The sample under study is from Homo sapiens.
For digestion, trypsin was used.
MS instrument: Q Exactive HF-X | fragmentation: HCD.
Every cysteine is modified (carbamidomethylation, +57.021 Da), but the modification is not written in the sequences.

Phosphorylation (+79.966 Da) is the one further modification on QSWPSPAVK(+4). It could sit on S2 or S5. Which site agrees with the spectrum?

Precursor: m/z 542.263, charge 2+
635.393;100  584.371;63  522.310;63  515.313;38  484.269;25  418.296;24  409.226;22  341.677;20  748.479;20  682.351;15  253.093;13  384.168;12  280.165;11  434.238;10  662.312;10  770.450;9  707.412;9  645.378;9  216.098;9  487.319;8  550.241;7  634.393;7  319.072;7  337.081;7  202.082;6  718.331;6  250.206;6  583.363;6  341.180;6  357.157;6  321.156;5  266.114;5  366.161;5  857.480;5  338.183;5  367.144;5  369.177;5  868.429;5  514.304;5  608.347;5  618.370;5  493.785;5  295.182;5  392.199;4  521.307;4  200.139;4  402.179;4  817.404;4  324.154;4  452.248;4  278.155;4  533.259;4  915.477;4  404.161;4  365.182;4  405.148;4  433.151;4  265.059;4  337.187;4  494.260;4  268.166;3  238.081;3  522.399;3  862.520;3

The site turns out to be S5: QSWPS(ph)PAVK(+4). S5, not S2, is consistent with b_2 at 216.098, y_6 2+ at 341.677 and y_6 at 682.351.

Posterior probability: 0.99
Marked peaks:
250.206 y_2
418.296 y_4
682.351 y_6
341.677 y_6 2+
868.429 y_7
216.098 b_2
402.179 b_3
487.319 y_5-H3PO4
584.371 y_6-H3PO4
770.450 y_7-H3PO4
857.480 y_8-H3PO4
384.168 b_3-H2O
533.259 p-H2O 2+
268.166 int(PAV)
433.151 int(PS(ph)PA)